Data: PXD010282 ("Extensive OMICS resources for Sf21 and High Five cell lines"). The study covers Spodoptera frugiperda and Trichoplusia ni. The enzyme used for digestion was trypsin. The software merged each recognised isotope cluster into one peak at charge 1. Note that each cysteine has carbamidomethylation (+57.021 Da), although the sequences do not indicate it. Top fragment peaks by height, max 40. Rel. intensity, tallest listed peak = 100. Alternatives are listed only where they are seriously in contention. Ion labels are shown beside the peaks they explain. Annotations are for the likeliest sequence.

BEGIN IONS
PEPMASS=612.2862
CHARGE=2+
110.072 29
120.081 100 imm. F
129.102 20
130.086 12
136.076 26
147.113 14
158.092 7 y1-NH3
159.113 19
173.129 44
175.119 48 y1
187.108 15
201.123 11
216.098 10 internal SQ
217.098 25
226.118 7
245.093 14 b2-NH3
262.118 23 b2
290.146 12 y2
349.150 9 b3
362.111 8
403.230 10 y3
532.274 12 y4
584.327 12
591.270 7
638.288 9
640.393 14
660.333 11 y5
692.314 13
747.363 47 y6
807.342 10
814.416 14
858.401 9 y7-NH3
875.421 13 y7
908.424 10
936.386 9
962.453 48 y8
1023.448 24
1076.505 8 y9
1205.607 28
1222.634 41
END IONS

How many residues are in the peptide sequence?
It contains 10 residues.

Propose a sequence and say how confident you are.
FNSQSQELDR
Probability: 0.99